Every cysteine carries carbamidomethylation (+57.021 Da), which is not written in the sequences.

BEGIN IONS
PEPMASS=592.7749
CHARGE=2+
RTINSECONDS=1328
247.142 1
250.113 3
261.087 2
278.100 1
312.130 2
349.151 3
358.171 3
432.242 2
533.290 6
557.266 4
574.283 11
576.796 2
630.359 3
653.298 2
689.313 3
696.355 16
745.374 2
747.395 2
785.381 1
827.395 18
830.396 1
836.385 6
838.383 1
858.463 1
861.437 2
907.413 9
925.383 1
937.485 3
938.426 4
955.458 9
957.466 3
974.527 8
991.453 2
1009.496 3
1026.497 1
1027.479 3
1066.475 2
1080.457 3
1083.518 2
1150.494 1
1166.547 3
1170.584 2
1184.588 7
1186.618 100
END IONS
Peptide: NYAFDPSENK
ID confidence: high, 90%
Modifications: none
Elemental formula: C52H73N13O19
Monoisotopic mass: 1183.5146 Da
Explained intensity: 14%
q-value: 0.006
Protein: Uncharacterized protein YjbI, contains pentapeptide repeats (SAMN05444388_103163, A0A1M5KRE9)
Protein positions: 158-167
Observed mass: 1183.535 Da
Peak labels:
- b2-NH3, 261.087
- b3, 349.151
- y5-NH3, 557.266
- y5, 574.283
- y6, 689.313
- y7, 836.385
- y8, 907.413

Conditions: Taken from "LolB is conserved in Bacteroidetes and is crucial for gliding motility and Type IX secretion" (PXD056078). The biological material was derived from Flavobacterium johnsoniae. Digestion: trypsin. Measurements were performed with timsTOF Pro as the instrument.